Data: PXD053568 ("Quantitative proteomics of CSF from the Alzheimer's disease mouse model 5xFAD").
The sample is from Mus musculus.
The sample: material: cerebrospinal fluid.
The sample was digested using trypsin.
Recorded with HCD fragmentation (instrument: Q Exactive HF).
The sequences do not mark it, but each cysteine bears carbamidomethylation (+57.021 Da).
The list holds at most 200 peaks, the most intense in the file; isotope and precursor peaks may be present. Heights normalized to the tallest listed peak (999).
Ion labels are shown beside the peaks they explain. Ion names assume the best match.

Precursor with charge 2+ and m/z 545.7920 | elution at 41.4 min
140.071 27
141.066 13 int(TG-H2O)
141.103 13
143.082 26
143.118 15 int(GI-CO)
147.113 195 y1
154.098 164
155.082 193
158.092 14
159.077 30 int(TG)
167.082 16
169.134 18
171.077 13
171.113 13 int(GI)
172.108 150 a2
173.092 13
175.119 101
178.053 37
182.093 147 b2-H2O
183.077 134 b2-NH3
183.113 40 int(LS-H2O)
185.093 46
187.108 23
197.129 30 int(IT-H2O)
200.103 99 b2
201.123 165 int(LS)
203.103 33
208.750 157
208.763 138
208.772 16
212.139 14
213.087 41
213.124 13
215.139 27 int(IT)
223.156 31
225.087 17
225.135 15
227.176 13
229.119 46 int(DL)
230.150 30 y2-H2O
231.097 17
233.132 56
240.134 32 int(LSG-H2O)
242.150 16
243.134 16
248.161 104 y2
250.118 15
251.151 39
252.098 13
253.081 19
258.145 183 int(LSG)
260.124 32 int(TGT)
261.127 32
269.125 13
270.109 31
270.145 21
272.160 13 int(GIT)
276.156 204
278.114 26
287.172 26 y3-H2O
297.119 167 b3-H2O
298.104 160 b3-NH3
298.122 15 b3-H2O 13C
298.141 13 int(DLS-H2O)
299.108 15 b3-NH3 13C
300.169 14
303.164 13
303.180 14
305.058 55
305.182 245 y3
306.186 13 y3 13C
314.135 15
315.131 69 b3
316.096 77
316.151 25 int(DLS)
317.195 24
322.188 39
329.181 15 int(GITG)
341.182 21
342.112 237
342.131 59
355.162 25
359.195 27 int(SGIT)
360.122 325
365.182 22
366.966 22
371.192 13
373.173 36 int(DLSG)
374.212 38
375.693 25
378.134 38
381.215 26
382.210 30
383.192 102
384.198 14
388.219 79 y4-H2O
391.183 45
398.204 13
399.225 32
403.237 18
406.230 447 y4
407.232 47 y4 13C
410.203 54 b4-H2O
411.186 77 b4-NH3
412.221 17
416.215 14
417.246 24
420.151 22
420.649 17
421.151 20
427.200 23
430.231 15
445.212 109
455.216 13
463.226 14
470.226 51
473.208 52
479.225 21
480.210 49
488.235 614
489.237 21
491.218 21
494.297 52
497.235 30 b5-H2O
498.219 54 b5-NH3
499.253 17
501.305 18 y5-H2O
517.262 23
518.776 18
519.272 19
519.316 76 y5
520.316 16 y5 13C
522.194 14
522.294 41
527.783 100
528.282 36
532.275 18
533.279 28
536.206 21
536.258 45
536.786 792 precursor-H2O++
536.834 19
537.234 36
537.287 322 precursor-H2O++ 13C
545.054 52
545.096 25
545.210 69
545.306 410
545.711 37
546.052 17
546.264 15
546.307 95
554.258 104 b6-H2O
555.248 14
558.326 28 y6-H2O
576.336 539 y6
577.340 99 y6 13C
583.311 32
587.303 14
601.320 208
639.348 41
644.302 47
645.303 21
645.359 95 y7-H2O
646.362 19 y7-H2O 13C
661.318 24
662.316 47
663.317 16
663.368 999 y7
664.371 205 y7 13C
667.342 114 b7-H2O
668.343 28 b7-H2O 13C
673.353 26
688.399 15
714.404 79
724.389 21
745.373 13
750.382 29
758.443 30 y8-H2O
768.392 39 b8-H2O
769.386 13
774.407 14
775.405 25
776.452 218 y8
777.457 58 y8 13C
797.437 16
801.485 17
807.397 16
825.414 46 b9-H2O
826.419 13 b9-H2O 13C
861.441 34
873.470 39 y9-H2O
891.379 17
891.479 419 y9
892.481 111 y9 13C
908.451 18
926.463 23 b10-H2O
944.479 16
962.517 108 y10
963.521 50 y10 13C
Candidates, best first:
#1 QADLSGITGTK | 0.99
Modifications: none
Formula: C45H79N13O18
Mass error: +2.6 ppm
Explained intensity: 55%
Backbone bonds with an ion: 10 of 10
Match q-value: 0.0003
Precursor neutral mass: 1089.569 Da
Probable second peptide in the scan: ETM[Oxidation]IIPDEK (2+), giving b2 231.097, y2 276.156, b3 378.134, y3 391.183, y4 488.235, b4 491.218, y5 601.320, y6 714.404, y7 861.441